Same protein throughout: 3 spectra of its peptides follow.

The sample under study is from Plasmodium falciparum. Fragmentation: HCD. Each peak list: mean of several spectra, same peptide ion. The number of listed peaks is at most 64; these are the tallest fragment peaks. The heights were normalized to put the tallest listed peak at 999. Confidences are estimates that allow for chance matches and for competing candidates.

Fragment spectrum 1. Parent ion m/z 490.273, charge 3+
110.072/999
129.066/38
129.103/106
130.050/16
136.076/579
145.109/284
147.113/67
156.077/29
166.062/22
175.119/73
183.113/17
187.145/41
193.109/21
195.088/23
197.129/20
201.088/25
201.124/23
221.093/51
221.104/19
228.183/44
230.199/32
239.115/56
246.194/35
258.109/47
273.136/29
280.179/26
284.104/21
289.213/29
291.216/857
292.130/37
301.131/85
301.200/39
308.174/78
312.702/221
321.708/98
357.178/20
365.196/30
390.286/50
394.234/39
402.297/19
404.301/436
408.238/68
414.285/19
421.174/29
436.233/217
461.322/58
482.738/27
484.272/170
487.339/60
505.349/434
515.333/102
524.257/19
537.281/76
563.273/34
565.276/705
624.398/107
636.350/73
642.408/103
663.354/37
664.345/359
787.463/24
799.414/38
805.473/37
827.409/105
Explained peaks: 291.216 y1 | 404.301 y2 | 505.349 y3 | 642.408 y4 | 321.708 y4 2+ | 805.473 y5 | 308.174 b1 | 365.196 b2 | 436.233 b3 | 565.276 b4 | 664.345 b5 | 827.409 b6 | 482.738 b7 2+ | 487.339 y3-H2O | 624.398 y4-H2O | 312.702 y4-H2O 2+ | 787.463 y5-H2O | 394.234 y5-H2O 2+ | 524.257 b8-H2O 2+ | 280.179 a1 | 408.238 a3 | 537.281 a4 | 636.350 a5 | 799.414 a6 | 484.272 precursor-H2O 3+ | 129.066 internal GA | 201.088 internal AE | 221.104 internal HT-H2O | 239.115 internal HT | 258.109 internal GAE | 273.136 internal YH-CO | 301.131 internal YH | 357.178 internal GAEV | 110.072 H immonium | 136.076 Y immonium | 145.109 cleaved tag
Sequences that fit:
#1 [iTRAQ4plex]-YGAEVYHTLK[iTRAQ4plex], probability 99%

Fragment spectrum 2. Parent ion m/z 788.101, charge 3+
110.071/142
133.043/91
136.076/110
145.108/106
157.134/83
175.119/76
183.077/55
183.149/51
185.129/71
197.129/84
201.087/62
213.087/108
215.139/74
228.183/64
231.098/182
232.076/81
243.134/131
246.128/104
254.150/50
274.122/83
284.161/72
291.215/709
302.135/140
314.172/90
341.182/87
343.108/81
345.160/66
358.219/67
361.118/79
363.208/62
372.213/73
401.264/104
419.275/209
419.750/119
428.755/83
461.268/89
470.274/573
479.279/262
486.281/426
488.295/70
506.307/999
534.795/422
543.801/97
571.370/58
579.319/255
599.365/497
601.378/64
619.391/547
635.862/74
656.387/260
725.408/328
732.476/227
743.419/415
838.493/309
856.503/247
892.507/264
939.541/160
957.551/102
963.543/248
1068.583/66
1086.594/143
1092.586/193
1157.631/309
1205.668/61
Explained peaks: 291.215 y1 | 419.275 y2 | 506.307 y3 | 619.391 y4 | 732.476 y5 | 892.507 y6 | 963.543 y7 | 1092.586 y8 | 1205.668 y9 | 358.219 b2 | 486.281 b3 | 599.365 b4 | 656.387 b5 | 743.419 b6 | 856.503 b7 | 957.551 b8 | 1086.594 b9 | 1157.631 b10 | 401.264 y2-H2O | 488.295 y3-H2O | 601.378 y4-H2O | 725.408 b6-H2O | 838.493 b7-H2O | 939.541 b8-H2O | 1068.583 b9-H2O | 571.370 a4 | 157.134 internal AI-CO | 183.077 internal EA-H2O | 185.129 internal AI | 197.129 internal IT-H2O | 201.087 internal EA | 213.087 internal TE-H2O | 215.139 internal IT | 231.098 internal TE | 232.076 internal AC[Carbamidomethyl] | 243.134 internal IE | 246.128 internal C[Carbamidomethyl]L-CO | 274.122 internal C[Carbamidomethyl]L | 302.135 internal TEA | 314.172 internal EAI | 343.108 internal EAC[Carbamidomethyl]-H2O | 345.160 internal AC[Carbamidomethyl]L | 361.118 internal EAC[Carbamidomethyl] | 133.043 C(cam) immonium | 145.108 cleaved tag
Sequences that fit:
#1 [iTRAQ4plex]-VNQIGSITEAIEAC[Carbamidomethyl]LLSQK[iTRAQ4plex], probability 99%

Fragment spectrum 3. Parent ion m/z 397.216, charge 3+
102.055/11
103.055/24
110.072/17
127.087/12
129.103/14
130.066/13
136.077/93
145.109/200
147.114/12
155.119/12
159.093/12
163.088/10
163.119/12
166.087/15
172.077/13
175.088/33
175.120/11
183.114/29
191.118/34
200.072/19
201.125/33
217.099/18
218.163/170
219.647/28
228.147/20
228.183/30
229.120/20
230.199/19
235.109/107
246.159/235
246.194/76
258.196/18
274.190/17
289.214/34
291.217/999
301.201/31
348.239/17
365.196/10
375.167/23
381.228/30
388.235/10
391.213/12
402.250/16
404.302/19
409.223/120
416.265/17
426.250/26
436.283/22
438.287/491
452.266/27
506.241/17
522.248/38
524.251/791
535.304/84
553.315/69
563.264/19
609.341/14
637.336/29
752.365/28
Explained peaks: 291.217 y1 | 438.287 y2 | 219.647 y2 2+ | 553.315 y3 | 391.213 y5 2+ | 246.159 b1 | 409.223 b2 | 524.251 b3 | 637.336 b4 | 752.365 b5 | 274.190 y1-NH3 | 535.304 y3-H2O | 506.241 b3-H2O | 218.163 a1 | 381.228 a2 | 609.341 a4 | 201.125 internal DL-CO | 229.120 internal DL | 136.077 Y immonium | 145.109 cleaved tag
Sequences that fit:
#1 [iTRAQ4plex]-TYDLDFK[iTRAQ4plex], probability 99%

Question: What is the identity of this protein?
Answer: Enolase (ENO, Q8IJN7).

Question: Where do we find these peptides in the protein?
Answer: YGAEVYHTLK (192-201), TYDLDFK (266-272), VNQIGSITEAIEACLLSQK (357-375).

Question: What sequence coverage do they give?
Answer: Out of 446 residues, 36; that is 8%.